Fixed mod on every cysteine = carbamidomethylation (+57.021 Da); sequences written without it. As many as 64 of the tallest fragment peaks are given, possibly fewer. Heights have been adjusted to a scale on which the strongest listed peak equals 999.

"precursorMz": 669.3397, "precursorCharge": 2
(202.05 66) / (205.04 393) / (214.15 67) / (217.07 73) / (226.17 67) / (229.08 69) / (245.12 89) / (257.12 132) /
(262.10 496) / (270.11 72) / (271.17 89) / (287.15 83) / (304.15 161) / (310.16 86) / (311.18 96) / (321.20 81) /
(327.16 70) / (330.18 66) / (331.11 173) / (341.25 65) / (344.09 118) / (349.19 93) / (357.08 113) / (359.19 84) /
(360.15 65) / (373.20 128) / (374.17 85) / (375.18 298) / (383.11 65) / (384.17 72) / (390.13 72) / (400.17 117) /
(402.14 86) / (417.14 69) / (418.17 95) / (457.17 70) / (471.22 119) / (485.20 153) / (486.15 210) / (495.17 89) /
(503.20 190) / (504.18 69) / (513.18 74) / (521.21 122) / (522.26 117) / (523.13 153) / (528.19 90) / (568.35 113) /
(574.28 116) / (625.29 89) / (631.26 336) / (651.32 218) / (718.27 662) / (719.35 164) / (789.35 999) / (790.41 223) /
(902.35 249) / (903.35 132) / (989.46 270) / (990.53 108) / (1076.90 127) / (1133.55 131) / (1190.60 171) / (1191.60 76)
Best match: FGGSSLASGAQLDK (prob. 99%)
Modified residues: none | Chemical formula: C57H92N16O21 | Calculated mass: 1336.6623 Da | Precursor mass error: +1.9 ppm | Intensity explained: 60% | Cleavages seen: 10 of 13 | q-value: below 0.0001 | Protein: Aspartokinase 3 (yclM, P94417) | Residues: 6-19 | Measured neutral mass: 1336.665 Da
Assigned peaks:
789.35 y8
718.27 y7
262.10 y2 or b3
205.04 b2
631.26 y6
375.18 y3
989.46 y10
902.35 y9
790.41 y8 iso1
503.20 y4
331.11 b4-H2O
1190.60 y13
719.35 y7 iso1
485.20 y4-H2O
903.35 y9 iso1
1133.55 y12
521.21 a6
574.28 y5
990.53 y10 iso1
418.17 b5-H2O
349.19 b4
495.17 y10(2+)
321.20 a4
504.18 y4 iso1

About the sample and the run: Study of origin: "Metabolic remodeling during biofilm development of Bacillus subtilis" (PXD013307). This sample is of Bacillus subtilis subsp. subtilis NCIB 3610 = ATCC 6051 = DSM 10 origin. Experimental condition: strain: NCIB 3610; material: pellicle biofilm cells; time: 32 h. Cleaved with trypsin. The data were collected using HCD fragmentation. The fragment scans are low resolution (about ±0.5 m/z).